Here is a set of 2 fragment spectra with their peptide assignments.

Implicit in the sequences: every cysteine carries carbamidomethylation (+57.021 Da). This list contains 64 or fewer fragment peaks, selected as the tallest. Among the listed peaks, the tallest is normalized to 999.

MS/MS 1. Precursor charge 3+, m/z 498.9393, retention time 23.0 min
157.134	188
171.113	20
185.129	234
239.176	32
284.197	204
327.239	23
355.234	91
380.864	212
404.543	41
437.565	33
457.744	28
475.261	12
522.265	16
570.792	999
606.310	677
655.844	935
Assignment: ALVAPEAPSEQARR (confidence 0.90)
Elemental formula: C63H107N21O21
Theoretical neutral mass: 1493.7950 Da
Identified fragments: y8++ at 457.744, y9++ at 522.265, y10++ at 570.792, y11++ at 606.310, y11+++ at 404.543, y12++ at 655.844, y12+++ at 437.565, y13+++ at 475.261, b2+ at 185.129, b3+ at 284.197, b4+ at 355.234, a2+ at 157.134, a4+ at 327.239, internal-VA at 171.113

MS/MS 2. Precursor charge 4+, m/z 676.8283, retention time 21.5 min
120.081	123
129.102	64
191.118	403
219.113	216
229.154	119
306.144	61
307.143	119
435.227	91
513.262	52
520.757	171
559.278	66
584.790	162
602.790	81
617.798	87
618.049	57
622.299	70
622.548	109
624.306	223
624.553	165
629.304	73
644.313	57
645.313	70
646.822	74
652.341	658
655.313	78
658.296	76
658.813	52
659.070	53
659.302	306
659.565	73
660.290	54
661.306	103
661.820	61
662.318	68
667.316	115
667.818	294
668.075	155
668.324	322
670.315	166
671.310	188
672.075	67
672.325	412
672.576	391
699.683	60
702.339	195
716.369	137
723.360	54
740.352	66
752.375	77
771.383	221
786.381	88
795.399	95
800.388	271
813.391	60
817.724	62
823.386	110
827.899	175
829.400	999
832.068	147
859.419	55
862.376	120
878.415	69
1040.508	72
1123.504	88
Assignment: AFSSGSALTNHQRIHTGEKPYDCK (confidence 0.90)
Elemental formula: C115H178N36O38S
Theoretical neutral mass: 2703.2823 Da
Identified fragments: y2+ at 307.143, y12++ at 752.375, y17+++ at 699.683, y18+++ at 723.360, y20+++ at 771.383, y21+++ at 800.388, y22+++ at 829.400, y22++++ at 622.299, y23+++ at 878.415, y23++++ at 659.070, b2+ at 219.113, b3+ at 306.144, y1-H2O+ at 129.102, y17-NH3++ at 1040.508, b15-H2O++ at 795.399, a2+ at 191.118, precursor-H2O++++ at 672.325, precursor-NH3++++ at 672.576, immonium F at 120.081, y22++++ isotope at 622.548

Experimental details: Fragmentation method: HCD. Material: synthetic peptides.